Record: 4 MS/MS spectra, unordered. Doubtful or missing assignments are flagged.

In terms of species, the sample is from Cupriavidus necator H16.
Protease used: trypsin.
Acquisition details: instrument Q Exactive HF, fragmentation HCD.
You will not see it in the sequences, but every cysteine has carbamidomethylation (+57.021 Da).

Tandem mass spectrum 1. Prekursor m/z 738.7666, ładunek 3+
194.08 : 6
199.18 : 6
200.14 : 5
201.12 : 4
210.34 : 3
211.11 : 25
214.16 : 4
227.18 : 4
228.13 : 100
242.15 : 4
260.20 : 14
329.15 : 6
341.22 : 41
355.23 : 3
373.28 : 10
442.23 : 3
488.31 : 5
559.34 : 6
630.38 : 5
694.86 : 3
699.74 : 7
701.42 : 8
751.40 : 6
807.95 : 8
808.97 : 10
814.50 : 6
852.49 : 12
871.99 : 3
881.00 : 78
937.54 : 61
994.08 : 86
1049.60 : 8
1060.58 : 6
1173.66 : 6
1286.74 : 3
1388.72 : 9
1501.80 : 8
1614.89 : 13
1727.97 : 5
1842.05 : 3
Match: VQLLGSGTIFREVIAAADLLK, 0.99
Interpreted peaks: [(260.20, "y2 +LK"), (373.28, "y3 +L"), (488.31, "y4 +D"), (559.34, "y5 +A"), (630.38, "y6 +A"), (701.42, "y7 +A"), (814.50, "y8 +I"), (808.97, "y15++"), (852.49, "y16++ +S"), (881.00, "y17++ +G"), (937.54, "y18++ +L"), (994.08, "y19++ +L"), (228.13, "b2 +VQ"), (341.22, "b3 +L"), (871.99, "y17-H2O++"), (1049.60, "y20-NH3++"), (211.11, "b2-NH3"), (200.14, "a2"), (199.18, "internal LL-CO"), (214.16, "internal QL-CO"), (227.18, "internal LL"), (242.15, "internal QL"), (329.15, "internal AAAD"), (355.23, "internal QLL")]

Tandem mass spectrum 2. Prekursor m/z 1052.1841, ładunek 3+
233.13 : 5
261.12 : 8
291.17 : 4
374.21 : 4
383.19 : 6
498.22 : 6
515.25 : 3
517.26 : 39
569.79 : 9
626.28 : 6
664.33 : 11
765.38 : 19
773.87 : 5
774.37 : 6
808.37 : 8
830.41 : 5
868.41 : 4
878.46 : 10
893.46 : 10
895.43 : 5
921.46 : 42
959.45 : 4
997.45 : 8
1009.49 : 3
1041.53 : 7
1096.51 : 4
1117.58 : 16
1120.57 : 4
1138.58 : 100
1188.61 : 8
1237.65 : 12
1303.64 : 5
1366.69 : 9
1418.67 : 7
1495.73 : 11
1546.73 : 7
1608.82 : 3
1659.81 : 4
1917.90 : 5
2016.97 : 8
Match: FRDQFNLPVADDQLEEVPYITFPEGSK, 0.50; FRDQFNIPVADDQLEEVPYITFPEGSK, 0.50
Interpreted peaks (top candidate): [(291.17, "y3 +GSK"), (517.26, "y5 +PE"), (664.33, "y6 +F"), (765.38, "y7 +T"), (383.19, "y7++"), (878.46, "y8 +I"), (1041.53, "y9 +Y"), (1138.58, "y10 +P"), (569.79, "y10++"), (1237.65, "y11 +V"), (1366.69, "y12 +E"), (1495.73, "y13 +E"), (1608.82, "y14 +L"), (808.37, "b6"), (921.46, "b7 +L"), (1117.58, "b9 +PV"), (1188.61, "b10 +A"), (1303.64, "b11 +D"), (1418.67, "b12 +D"), (1546.73, "b13 +Q"), (773.87, "b13++"), (1659.81, "b14 +L"), (830.41, "b14++"), (1917.90, "b16 +EE"), (959.45, "b16++"), (2016.97, "b17 +V"), (1120.57, "y10-H2O"), (893.46, "a7"), (233.13, "internal PY-CO"), (261.12, "internal PY"), (374.21, "internal PYI"), (498.22, "internal PVADD"), (626.28, "internal PVADDQ"), (774.37, "b13++ isotope")]

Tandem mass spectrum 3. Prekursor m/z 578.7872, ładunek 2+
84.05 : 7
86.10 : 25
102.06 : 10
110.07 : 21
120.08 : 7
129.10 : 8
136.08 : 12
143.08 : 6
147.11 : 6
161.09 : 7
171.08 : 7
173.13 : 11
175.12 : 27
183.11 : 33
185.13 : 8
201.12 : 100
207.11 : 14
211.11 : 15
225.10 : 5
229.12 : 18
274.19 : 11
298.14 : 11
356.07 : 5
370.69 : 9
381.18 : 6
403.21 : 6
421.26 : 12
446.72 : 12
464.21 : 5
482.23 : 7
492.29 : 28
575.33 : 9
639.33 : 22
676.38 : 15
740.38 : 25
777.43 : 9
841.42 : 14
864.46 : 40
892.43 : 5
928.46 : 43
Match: EVSTTM(ox)AFVR, 0.99
Interpreted peaks: [(175.12, "y1 +R"), (274.19, "y2 +V"), (421.26, "y3 +F"), (492.29, "y4 +A"), (639.33, "y5 +M(ox)"), (740.38, "y6 +T"), (370.69, "y6++"), (841.42, "y7 +T"), (928.46, "y8 +S"), (229.12, "b2 +EV"), (575.33, "y5-CH4SO"), (676.38, "y6-CH4SO"), (777.43, "y7-CH4SO"), (864.46, "y8-CH4SO"), (211.11, "b2-H2O"), (298.14, "b3-H2O"), (102.06, "a1"), (201.12, "a2"), (84.05, "E-H2O immonium"), (120.08, "F immonium")]

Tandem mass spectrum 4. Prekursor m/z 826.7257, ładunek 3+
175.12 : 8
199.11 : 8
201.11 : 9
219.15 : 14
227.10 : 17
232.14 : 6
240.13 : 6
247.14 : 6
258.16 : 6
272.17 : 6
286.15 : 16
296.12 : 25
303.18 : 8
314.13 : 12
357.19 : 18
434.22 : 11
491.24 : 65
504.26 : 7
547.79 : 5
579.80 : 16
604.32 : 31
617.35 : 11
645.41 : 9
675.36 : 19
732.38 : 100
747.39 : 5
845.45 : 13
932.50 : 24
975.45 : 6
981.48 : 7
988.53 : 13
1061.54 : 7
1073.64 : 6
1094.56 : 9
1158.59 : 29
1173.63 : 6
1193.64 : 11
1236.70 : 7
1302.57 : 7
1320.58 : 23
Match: VWAFLGDGETDEPESLGAIGMAGR, 0.99
Interpreted peaks: [(175.12, "y1 +R"), (232.14, "y2 +G"), (303.18, "y3 +A"), (434.22, "y4 +M"), (491.24, "y5 +G"), (604.32, "y6 +I"), (675.36, "y7 +A"), (732.38, "y8 +G"), (932.50, "y10 +SL"), (1061.54, "y11 +E"), (1158.59, "y12 +P"), (579.80, "y12++"), (286.15, "b2 +VW"), (357.19, "b3 +A"), (504.26, "b4 +F"), (617.35, "b5 +L"), (975.45, "b9"), (1320.58, "b12 +TDE"), (1302.57, "b12-H2O"), (258.16, "a2"), (199.11, "internal EP-CO"), (227.10, "internal EP"), (296.12, "internal PES-H2O"), (314.13, "internal PES")]